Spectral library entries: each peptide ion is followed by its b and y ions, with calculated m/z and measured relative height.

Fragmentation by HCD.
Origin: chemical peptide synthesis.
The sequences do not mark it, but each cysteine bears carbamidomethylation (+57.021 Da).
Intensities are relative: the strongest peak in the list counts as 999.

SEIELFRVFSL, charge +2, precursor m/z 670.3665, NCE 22
- peak 1208.631 I=165 = b10
- peak 1123.651 I=494 = y9
- peak 1121.599 I=999 = b9
- peak 1010.567 I=997 = y8
- peak 974.531 I=699 = b8
- peak 881.524 I=768 = y7
- peak 875.462 I=300 = b7
- peak 768.440 I=854 = y6
- peak 719.361 I=103 = b6
- peak 621.372 I=431 = y5
- peak 604.819 I=483 = b10 2+
- peak 572.293 I=292 = b5
- peak 562.329 I=542 = y9 2+
- peak 561.303 I=160 = b9 2+
- peak 487.769 I=120 = b8 2+
- peak 465.271 I=115 = y4
- peak 459.209 I=496 = b4
- peak 438.235 I=103 = b7 2+
- peak 366.202 I=286 = y3
- peak 330.166 I=365 = b3
- peak 219.134 I=986 = y2
- peak 217.082 I=740 = b2
- peak 132.102 I=134 = y1

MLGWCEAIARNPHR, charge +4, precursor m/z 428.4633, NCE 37
- peak 733.857 I=200 = y12 2+
- peak 705.346 I=47 = y11 2+
- peak 648.263 I=22 = b5
- peak 612.307 I=844 = y10 2+
- peak 594.786 I=19 = b10 2+
- peak 532.291 I=424 = y9 2+
- peak 523.274 I=309 = y4
- peak 488.233 I=47 = b4
- peak 467.770 I=712 = y8 2+
- peak 432.252 I=448 = y7 2+
- peak 409.231 I=263 = y3
- peak 375.710 I=297 = y6 2+
- peak 340.191 I=27 = y5 2+
- peak 312.182 I=79 = y8 3+
- peak 312.178 I=79 = y2
- peak 302.153 I=101 = b3
- peak 245.132 I=183 = b2
- peak 205.119 I=32 = y3 2+
- peak 175.119 I=999 = y1

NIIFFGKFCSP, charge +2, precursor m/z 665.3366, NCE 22
- peak 1215.623 I=201 = y10
- peak 1214.603 I=327 = b10
- peak 1127.571 I=230 = b9
- peak 1102.539 I=775 = y9
- peak 989.455 I=999 = y8
- peak 967.540 I=57 = b8
- peak 842.387 I=481 = y7
- peak 820.472 I=20 = b7
- peak 695.318 I=355 = y6
- peak 692.377 I=13 = b6
- peak 638.297 I=44 = y5
- peak 635.355 I=99 = b5
- peak 608.315 I=41 = y10 2+
- peak 607.805 I=50 = b10 2+
- peak 564.289 I=22 = b9 2+
- peak 551.773 I=146 = y9 2+
- peak 495.231 I=18 = y8 2+
- peak 488.287 I=199 = b4
- peak 363.133 I=42 = y3
- peak 341.218 I=652 = b3
- peak 228.134 I=892 = b2
- peak 203.103 I=310 = y2
- peak 116.071 I=414 = y1

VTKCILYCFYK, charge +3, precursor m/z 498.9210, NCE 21
- peak 1185.579 I=4 = b9
- peak 1166.537 I=31 = y8
- peak 1038.511 I=5 = b8
- peak 1006.507 I=12 = y7
- peak 893.423 I=141 = y6
- peak 878.480 I=21 = b7
- peak 780.339 I=999 = y5
- peak 715.417 I=158 = b6
- peak 698.344 I=683 = y10 2+
- peak 647.820 I=318 = y9 2+
- peak 617.275 I=343 = y4
- peak 602.333 I=375 = b5
- peak 593.293 I=5 = b9 2+
- peak 583.772 I=10 = y8 2+
- peak 519.759 I=13 = b8 2+
- peak 489.249 I=41 = b4
- peak 457.245 I=87 = y3
- peak 447.215 I=75 = y6 2+
- peak 439.744 I=37 = b7 2+
- peak 390.673 I=196 = y5 2+
- peak 358.212 I=185 = b6 2+
- peak 329.218 I=10 = b3
- peak 310.176 I=37 = y2
- peak 309.141 I=39 = y4 2+
- peak 301.670 I=63 = b5 2+
- peak 201.123 I=76 = b2
- peak 147.113 I=33 = y1

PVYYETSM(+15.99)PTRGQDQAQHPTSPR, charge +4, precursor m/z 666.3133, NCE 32
- peak 1152.027 I=152 = y20 2+
- peak 1070.495 I=257 = y19 2+
- peak 1005.974 I=178 = y18 2+
- peak 955.450 I=244 = y17 2+
- peak 838.417 I=358 = y15 2+
- peak 822.708 I=877 = y21 3+
- peak 822.422 I=126 = y7
- peak 821.364 I=130 = b14 2+
- peak 768.683 I=573 = b20 3+
- peak 768.354 I=527 = y20 3+
- peak 713.999 I=284 = y19 3+
- peak 694.363 I=263 = y6
- peak 671.311 I=183 = b11 2+
- peak 670.985 I=308 = y18 3+
- peak 652.298 I=166 = b5
- peak 608.292 I=131 = y16 3+
- peak 557.304 I=999 = y5
- peak 511.262 I=128 = y9 2+
- peak 360.192 I=311 = b3
- peak 347.685 I=238 = y6 2+
- peak 197.128 I=894 = b2

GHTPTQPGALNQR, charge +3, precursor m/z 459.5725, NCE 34
- peak 776.369 I=23 = b8
- peak 755.416 I=999 = y7
- peak 658.363 I=874 = y6
- peak 622.294 I=101 = b6
- peak 601.342 I=411 = y5
- peak 530.305 I=446 = y4
- peak 494.236 I=108 = b5
- peak 442.241 I=16 = y8 2+
- peak 417.220 I=366 = y3
- peak 393.188 I=21 = b4
- peak 388.688 I=8 = b8 2+
- peak 378.212 I=407 = y7 2+
- peak 360.177 I=6 = b7 2+
- peak 311.651 I=8 = b6 2+
- peak 303.178 I=77 = y2
- peak 296.135 I=682 = b3
- peak 265.656 I=20 = y4 2+
- peak 247.622 I=22 = b5 2+
- peak 195.088 I=345 = b2
- peak 175.119 I=152 = y1

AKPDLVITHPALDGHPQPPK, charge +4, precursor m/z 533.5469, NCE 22
- peak 917.994 I=4 = y17 2+
- peak 860.481 I=20 = y16 2+
- peak 838.503 I=4 = b8
- peak 803.939 I=17 = y15 2+
- peak 783.425 I=8 = b15 2+
- peak 754.404 I=35 = y14 2+
- peak 697.862 I=24 = y13 2+
- peak 687.381 I=9 = y19 3+
- peak 686.385 I=38 = b13 2+
- peak 647.339 I=14 = y12 2+
- peak 644.683 I=999 = y18 3+
- peak 630.007 I=9 = b18 3+
- peak 624.372 I=4 = b6
- peak 612.332 I=12 = y17 3+
- peak 597.656 I=20 = b17 3+
- peak 578.809 I=88 = y11 2+
- peak 573.990 I=20 = y16 3+
- peak 566.330 I=36 = y5
- peak 536.295 I=10 = y15 3+
- peak 522.619 I=33 = b15 3+
- peak 503.272 I=10 = y14 3+
- peak 494.764 I=3 = y9 2+
- peak 488.285 I=29 = b9 2+
- peak 465.577 I=3 = y13 3+
- peak 431.895 I=5 = y12 3+
- peak 386.208 I=27 = y11 3+
- peak 380.709 I=74 = y7 2+
- peak 352.198 I=3 = y6 2+
- peak 341.218 I=23 = y3
- peak 283.668 I=33 = y5 2+
- peak 200.139 I=241 = b2
- peak 171.113 I=3 = y3 2+
- peak 147.113 I=5 = y1

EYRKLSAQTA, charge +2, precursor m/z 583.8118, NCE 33
- peak 976.521 I=810 = b8
- peak 874.510 I=55 = y8
- peak 848.462 I=567 = b7
- peak 777.425 I=227 = b6
- peak 718.409 I=72 = y7
- peak 690.393 I=386 = b5
- peak 577.309 I=167 = b4
- peak 539.288 I=458 = b9 2+
- peak 519.291 I=393 = y9 2+
- peak 488.764 I=469 = b8 2+
- peak 449.214 I=178 = b3
- peak 437.759 I=50 = y8 2+
- peak 424.735 I=130 = b7 2+
- peak 319.161 I=128 = y3
- peak 293.113 I=52 = b2
- peak 191.103 I=999 = y2

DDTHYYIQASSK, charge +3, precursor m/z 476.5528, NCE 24
- peak 1036.437 I=21 = b8
- peak 959.483 I=69 = y8
- peak 908.378 I=243 = b7
- peak 796.420 I=32 = y7
- peak 795.294 I=999 = b6
- peak 656.812 I=73 = y11 2+
- peak 633.357 I=158 = y6
- peak 632.231 I=266 = b5
- peak 599.299 I=260 = y10 2+
- peak 554.241 I=15 = b9 2+
- peak 548.775 I=46 = y9 2+
- peak 520.273 I=780 = y5
- peak 518.722 I=29 = b8 2+
- peak 480.245 I=4 = y8 2+
- peak 469.168 I=90 = b4
- peak 454.693 I=64 = b7 2+
- peak 398.714 I=6 = y7 2+
- peak 398.151 I=74 = b6 2+
- peak 392.214 I=752 = y4
- peak 332.109 I=5 = b3
- peak 321.177 I=236 = y3
- peak 317.182 I=64 = y6 2+
- peak 316.619 I=8 = b5 2+
- peak 260.640 I=81 = y5 2+
- peak 234.145 I=111 = y2
- peak 231.061 I=106 = b2
- peak 196.611 I=18 = y4 2+
- peak 161.092 I=4 = y3 2+
- peak 147.113 I=70 = y1